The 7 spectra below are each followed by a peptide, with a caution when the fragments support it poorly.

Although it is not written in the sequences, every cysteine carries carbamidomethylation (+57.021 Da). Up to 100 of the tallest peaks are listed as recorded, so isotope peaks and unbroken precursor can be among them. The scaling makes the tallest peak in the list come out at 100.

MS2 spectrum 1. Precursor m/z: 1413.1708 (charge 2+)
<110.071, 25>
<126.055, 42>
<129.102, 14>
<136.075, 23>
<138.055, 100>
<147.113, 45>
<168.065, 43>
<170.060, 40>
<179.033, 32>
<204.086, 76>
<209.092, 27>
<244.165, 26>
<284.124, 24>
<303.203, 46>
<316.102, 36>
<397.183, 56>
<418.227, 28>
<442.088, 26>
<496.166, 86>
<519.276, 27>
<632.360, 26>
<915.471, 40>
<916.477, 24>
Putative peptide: [Gln->pyro-Glu]-QPGDDYSNDLMLLHLSQPADITDGVK
Confidence in the match: good, 90%
Calculated monoisotopic mass: 2824.3225 Da
Residues the ladder does not order: Q1-P2, G3-D5, Y6-Q17, P18-D20, G24-V25
Fragment annotation: 110.071 -> immonium H, 129.102 -> y1-18, 136.075 -> immonium Y, 147.113 -> y1, 209.092 -> b2, 284.124 -> internal-PAD, 303.203 -> y3, 418.227 -> y4, 496.166 -> b5, 519.276 -> y5, 632.360 -> y6, 915.471 -> y9, 916.477 -> y9 13C

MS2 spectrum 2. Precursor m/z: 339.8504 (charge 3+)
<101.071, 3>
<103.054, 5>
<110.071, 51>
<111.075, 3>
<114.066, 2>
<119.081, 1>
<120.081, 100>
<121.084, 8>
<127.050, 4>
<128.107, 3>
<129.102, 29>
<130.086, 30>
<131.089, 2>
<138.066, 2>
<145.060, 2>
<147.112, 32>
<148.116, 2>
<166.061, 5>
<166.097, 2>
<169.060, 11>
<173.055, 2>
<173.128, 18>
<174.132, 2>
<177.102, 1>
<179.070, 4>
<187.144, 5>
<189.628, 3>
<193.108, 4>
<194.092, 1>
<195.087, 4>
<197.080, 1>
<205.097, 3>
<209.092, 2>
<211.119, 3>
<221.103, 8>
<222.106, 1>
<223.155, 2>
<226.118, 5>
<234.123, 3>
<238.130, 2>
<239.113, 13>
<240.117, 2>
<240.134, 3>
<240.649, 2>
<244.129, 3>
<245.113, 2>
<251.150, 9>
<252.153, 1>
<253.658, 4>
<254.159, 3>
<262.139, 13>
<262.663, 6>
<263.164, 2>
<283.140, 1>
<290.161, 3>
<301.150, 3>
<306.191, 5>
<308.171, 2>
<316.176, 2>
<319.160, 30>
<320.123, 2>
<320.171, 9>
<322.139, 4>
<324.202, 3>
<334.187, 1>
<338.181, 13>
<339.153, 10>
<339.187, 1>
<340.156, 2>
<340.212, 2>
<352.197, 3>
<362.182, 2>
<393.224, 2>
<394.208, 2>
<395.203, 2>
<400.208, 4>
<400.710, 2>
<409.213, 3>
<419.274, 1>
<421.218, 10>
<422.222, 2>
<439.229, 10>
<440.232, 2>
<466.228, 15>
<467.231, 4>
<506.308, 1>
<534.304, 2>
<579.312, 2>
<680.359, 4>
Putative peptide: SIHTLFGDK
Confidence in the match: tentative, 50%
Lower-ranked matches: SLHTLFGDK - tentative, 50%
The I/L forms fit the peaks equally well.
Fragment annotation (best match): 110.071 -> immonium H, 111.075 -> immonium H 13C, 120.081 -> immonium F, 121.084 -> immonium F 13C, 129.102 -> y1-18, 130.086 -> y1-17, 131.089 -> y1-17 13C, 145.060 -> internal-GD-28, 147.112 -> y1, 148.116 -> y1 13C, 173.055 -> internal-GD, 173.128 -> a2, 174.132 -> a2 13C, 177.102 -> internal-FG-28, 205.097 -> internal-FG, 211.119 -> internal-HT-28, 221.103 -> internal-HT-18, 222.106 -> internal-HT-18 13C, 223.155 -> internal-IH-28, 239.113 -> internal-HT, 240.117 -> internal-HT 13C, 244.129 -> y2-18, 245.113 -> y2-17, 251.150 -> internal-IH, 252.153 -> internal-IH 13C, 262.139 -> y2, 290.161 -> y5^2+, 301.150 -> y3-18, 319.160 -> y3, 320.123 -> internal-FGD, 320.171 -> b3-18, 334.187 -> internal-IHT-18, 338.181 -> b3, 339.187 -> b3 13C, 352.197 -> internal-IHT, 400.208 -> y7-18^2+, 400.710 -> y7-18^2+ 13C, 409.213 -> y7^2+, 421.218 -> b4-18, 422.222 -> b4-18 13C, 439.229 -> b4, 440.232 -> b4 13C, 466.228 -> y4, 467.231 -> y4 13C, 534.304 -> b5-18, 579.312 -> y5, 680.359 -> y6

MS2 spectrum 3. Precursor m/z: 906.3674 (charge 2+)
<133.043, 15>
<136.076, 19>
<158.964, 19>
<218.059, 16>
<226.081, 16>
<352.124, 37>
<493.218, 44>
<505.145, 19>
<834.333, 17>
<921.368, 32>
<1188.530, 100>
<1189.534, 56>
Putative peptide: ENCGYPGISPEDCASR
Confidence in the match: good, 90%
Calculated monoisotopic mass: 1810.7250 Da
Protein: Trefoil factor 2 (Tff2, Q09030)
Organism: Rattus norvegicus
Residues the ladder does not order: E1-Y5, P6-I8, P10-D12, C13-R16
Fragment annotation: 133.043 -> immonium C(cam), 136.076 -> immonium Y, 218.059 -> internal-CG, 226.081 -> b2-18, 493.218 -> y4, 834.333 -> y7, 921.368 -> y8, 1188.530 -> y11, 1189.534 -> y11 13C

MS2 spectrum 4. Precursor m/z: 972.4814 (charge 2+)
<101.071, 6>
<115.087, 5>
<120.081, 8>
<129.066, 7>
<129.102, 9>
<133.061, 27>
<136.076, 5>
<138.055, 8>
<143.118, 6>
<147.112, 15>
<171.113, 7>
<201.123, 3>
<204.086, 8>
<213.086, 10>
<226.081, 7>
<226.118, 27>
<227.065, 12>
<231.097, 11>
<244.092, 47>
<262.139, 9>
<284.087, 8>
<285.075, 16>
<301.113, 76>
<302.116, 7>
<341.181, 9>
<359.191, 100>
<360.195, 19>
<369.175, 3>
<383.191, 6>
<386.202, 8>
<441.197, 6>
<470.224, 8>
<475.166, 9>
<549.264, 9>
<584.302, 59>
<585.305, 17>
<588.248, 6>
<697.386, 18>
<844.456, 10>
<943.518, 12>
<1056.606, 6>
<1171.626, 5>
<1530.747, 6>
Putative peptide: DQGLTEEDIVFLPQPDK
Confidence in the match: firm, 99%
Calculated monoisotopic mass: 1942.9524 Da
Protein: Prostaglandin-H2 D-isomerase (Ptgds, P22057)
Organism: Rattus norvegicus
Residues the ladder does not order: D1-Q2, L4-E7, P13-Q14
Fragment annotation: 101.071 -> immonium Q, 120.081 -> immonium F, 129.102 -> y1-18, 143.118 -> internal-GL-28, 147.112 -> y1, 171.113 -> internal-GL, 213.086 -> internal-PD, 226.081 -> b2-18, 226.118 -> internal-PQ, 227.065 -> b2-17, 231.097 -> internal-TE, 244.092 -> b2, 262.139 -> y2, 284.087 -> b3-17, 301.113 -> b3, 302.116 -> b3 13C, 341.181 -> y3-18, 359.191 -> y3, 360.195 -> y3 13C, 470.224 -> y4-17, 475.166 -> internal-TEED, 584.302 -> y5, 585.305 -> y5 13C, 697.386 -> y6, 844.456 -> y7, 943.518 -> y8, 1056.606 -> y9, 1171.626 -> y10

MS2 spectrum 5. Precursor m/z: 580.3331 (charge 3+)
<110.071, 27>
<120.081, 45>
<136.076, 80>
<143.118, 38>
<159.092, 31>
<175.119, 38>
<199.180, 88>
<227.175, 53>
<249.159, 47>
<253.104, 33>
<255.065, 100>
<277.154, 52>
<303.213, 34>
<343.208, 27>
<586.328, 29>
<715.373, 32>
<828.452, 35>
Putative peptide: LLIYLASHLESGVPAR
Confidence in the match: good, 90%
Calculated monoisotopic mass: 1737.9778 Da
Protein: Immunglobulin light chain variable region (F8SQR5)
Organism: Rattus norvegicus
Residues the ladder does not order: I3-H8, S11-V13, P14-A15
Fragment annotation: 110.071 -> immonium H, 136.076 -> immonium Y, 175.119 -> y1, 199.180 -> a2, 227.175 -> b2, 249.159 -> internal-IY-28, 277.154 -> internal-IY, 343.208 -> y3, 586.328 -> y6, 715.373 -> y7, 828.452 -> y8

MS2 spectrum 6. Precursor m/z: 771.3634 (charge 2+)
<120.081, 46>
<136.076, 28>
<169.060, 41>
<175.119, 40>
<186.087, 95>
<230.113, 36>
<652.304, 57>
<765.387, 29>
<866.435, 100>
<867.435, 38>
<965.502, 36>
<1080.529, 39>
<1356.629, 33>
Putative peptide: GQFEDVTLYQGER
Confidence in the match: firm, 99%
Calculated monoisotopic mass: 1540.7158 Da
Protein: Ceruloplasmin (Cp, P13635)
Organism: Rattus norvegicus
Residues the ladder does not order: G1-Q2, F3-E4, Y9-E12
Fragment annotation: 120.081 -> immonium F, 136.076 -> immonium Y, 169.060 -> b2-17, 175.119 -> y1, 186.087 -> b2, 652.304 -> y5, 765.387 -> y6, 866.435 -> y7, 867.435 -> y7 13C, 965.502 -> y8, 1080.529 -> y9, 1356.629 -> y11

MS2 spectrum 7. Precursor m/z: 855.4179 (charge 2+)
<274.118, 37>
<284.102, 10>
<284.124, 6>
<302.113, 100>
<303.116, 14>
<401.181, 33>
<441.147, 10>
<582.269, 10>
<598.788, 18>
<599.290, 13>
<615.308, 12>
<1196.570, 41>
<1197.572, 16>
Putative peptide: DWVIPPINCPENQK
Confidence in the match: good, 90%
Calculated monoisotopic mass: 1708.8243 Da
Protein: Cadherin-1 (Cdh1, Q9R0T4)
Organism: Rattus norvegicus
Residues the ladder does not order: D1-W2, P5-C9, P10-K14
Fragment annotation: 274.118 -> a2, 284.102 -> b2-18, 302.113 -> b2, 303.116 -> b2 13C, 401.181 -> b3, 582.269 -> internal-PPINC, 598.788 -> y10^2+, 599.290 -> y10^2+ 13C, 615.308 -> y5, 1196.570 -> y10, 1197.572 -> y10 13C

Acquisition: Material from Rattus norvegicus was analysed. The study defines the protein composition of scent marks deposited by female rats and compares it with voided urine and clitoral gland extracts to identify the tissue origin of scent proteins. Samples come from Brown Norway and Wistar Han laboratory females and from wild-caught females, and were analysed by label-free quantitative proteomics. Scent marks, urine or clitoral gland extracts diluted in 25 mM ammonium bicarbonate, in-solution trypsin digestion; nanoLC C18 (50 cm) 3-40% acetonitrile gradient, Q Exactive or Q Exactive HF, DDA top-10 HCD, label-free quantification. Proteins were proteolysed with trypsin.